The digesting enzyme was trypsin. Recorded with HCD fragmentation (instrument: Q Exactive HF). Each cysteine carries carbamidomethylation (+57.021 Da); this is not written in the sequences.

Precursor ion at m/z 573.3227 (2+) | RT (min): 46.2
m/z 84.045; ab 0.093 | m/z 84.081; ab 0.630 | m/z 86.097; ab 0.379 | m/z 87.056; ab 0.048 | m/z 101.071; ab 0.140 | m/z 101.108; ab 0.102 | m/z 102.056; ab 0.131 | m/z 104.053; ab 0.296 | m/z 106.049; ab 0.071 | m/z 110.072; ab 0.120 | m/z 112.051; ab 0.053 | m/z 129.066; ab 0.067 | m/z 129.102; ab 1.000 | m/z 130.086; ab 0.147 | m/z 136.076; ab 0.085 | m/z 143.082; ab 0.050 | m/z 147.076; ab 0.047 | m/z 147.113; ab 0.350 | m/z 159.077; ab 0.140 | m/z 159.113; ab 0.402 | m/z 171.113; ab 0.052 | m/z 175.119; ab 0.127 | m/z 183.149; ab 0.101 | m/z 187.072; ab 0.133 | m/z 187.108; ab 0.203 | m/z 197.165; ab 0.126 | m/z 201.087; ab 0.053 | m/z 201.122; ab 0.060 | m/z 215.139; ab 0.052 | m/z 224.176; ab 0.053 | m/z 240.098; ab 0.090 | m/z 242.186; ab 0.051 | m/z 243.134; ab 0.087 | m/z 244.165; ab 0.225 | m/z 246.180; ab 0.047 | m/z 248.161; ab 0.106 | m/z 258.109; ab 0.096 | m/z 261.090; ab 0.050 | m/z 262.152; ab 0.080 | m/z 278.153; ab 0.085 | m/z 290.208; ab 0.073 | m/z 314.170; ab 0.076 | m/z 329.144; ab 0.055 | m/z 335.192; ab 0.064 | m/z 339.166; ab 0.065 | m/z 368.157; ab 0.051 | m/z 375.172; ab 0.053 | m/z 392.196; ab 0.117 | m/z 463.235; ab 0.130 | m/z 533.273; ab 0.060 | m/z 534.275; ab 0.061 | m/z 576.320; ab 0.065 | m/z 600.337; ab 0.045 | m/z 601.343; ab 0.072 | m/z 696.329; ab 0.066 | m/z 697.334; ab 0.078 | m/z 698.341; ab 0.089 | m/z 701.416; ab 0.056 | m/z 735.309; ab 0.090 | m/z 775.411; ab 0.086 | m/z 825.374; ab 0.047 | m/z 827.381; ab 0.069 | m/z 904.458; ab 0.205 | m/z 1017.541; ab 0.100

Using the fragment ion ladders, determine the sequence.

Neutral mass 1144.631 Da (precursor m/z 573.3227, 2+).

y series, reading in from the C-terminus, initial value water plus a proton (19.018):
y1 147.113: +128.095 = K
y2 278.153: +131.040 = M
y3 392.196: +114.043 = N
y4 463.235: +71.039 = A
y5 576.320: +113.085 = L/I
y7 775.411: +199.091 = perhaps A + Q (order unknown)
y8 904.458: +129.047 = E
y9 1017.541: +113.083 = L/I
The last y ion falls 128.10 short of MH+, which corresponds to K

Putting the steps together: KLE[199.091]LANMK. This is not a full sequence. L = Leu or Ile.

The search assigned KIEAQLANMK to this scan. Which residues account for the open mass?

AQ accounts for the 199.091 gap (calc. 199.096).
Its calculated mass is 1144.627 Da, and the precursor gives 1144.631.

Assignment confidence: confident
Fragment ions:
- y1, 147.113
- y2, 278.153
- y3, 392.196
- y4, 463.235
- y5, 576.320
- y7, 775.411
- y8, 904.458
- y9, 1017.541
- b2, 242.186
- y1-18, 129.102
- y1-17, 130.086
- y3-17, 375.172
- b2-18, 224.176
- a1, 101.108
- int IEA, 314.170
- int EAQ, 329.144
- E-18 immonium, 84.045
- K-17 immonium, 84.081
- L/I immonium, 86.097
- N immonium, 87.056
- Q immonium, 101.071
- E immonium, 102.056
- M immonium, 104.053